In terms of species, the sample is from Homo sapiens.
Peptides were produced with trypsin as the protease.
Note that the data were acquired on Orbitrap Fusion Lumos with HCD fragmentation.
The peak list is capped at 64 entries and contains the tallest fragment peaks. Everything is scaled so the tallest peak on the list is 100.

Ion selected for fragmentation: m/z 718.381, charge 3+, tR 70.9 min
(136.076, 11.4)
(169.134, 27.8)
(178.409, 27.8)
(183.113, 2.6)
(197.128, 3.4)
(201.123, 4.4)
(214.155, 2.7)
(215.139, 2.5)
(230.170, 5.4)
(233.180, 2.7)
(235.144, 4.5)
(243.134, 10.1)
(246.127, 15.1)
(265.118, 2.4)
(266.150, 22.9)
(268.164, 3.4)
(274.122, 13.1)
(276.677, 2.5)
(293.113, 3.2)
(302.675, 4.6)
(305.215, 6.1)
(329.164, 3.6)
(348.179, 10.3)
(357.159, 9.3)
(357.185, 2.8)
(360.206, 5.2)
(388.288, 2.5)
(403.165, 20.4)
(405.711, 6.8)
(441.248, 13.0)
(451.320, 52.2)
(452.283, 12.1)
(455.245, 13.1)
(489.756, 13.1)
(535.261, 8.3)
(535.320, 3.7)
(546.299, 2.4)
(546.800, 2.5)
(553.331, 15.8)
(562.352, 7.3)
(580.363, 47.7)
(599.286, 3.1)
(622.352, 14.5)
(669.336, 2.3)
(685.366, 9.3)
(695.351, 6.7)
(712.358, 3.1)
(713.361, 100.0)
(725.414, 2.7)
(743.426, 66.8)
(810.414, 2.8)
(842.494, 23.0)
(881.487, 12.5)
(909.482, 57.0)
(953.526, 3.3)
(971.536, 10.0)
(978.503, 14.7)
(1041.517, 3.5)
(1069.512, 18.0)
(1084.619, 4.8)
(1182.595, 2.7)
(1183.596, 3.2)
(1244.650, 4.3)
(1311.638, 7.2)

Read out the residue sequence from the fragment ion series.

With a charge of 3+, the precursor at m/z 718.381 amounts to 2152.121 Da as a neutral molecule.

y series read C-terminus first; origin at water plus a proton (19.018):
y1 451.320: +432.302 = K(+304.21)
y2 580.363: +129.043 = E
y3 743.426: +163.063 = Y
y4 842.494: +99.068 = V
y5 971.536: +129.042 = E
y6 1084.619: +113.083 = L/I
y7 1244.650: +160.031 = C(+57.02)
Gap between the last y ion and the whole peptide (MH+): 908.48 = an unresolved gap

b ions read from the N-terminal end; the starting point is a proton (1.007):
b1 452.283: +451.276 = F with the terminal +304.21
b2 553.331: +101.048 = T
b3 713.361: +160.030 = C(+57.02)
b4 810.414: +97.053 = P
b5 909.482: +99.068 = V
b6 1069.512: +160.030 = C(+57.02)
b7 1182.595: +113.083 = L/I
b8 1311.638: +129.043 = E

Answer: the peptide is [TMTpro]-FTC[Carbamidomethyl]PVC[Carbamidomethyl]LEVYEK[TMTpro], with calculated mass 2152.119 Da. The masses do not tell L from I, so that choice is not read from the ladders.

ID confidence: 0.99
Interpreted peaks: imm Y = 136.076 | internal PV-CO = 169.134 | internal PV = 197.128 | internal LE-CO = 215.139 | internal LE = 243.134 | internal C[Carbamidomethyl]L-CO = 246.127 | internal YE-CO = 265.118 | internal C[Carbamidomethyl]L = 274.122 | internal YE = 293.113 | cleaved tag = 305.215 | internal C[Carbamidomethyl]PV = 357.159 | internal C[Carbamidomethyl]LE = 403.165 | y1 = 451.320 | b1 = 452.283 | b2-H2O = 535.320 | b2 = 553.331 | y2-H2O = 562.352 | y2 = 580.363 | internal PVC[Carbamidomethyl]LE = 599.286 | a3 = 685.366 | b3-H2O = 695.351 | b3 = 713.361 | y3-H2O = 725.414 | y3 = 743.426 | b4 = 810.414 | y4 = 842.494 | a5 = 881.487 | b5 = 909.482 | y5-H2O = 953.526 | y5 = 971.536 | a6 = 1041.517 | b6 = 1069.512 | y6 = 1084.619 | b7 = 1182.595 | b7 13C = 1183.596 | y7 = 1244.650 | b8 = 1311.638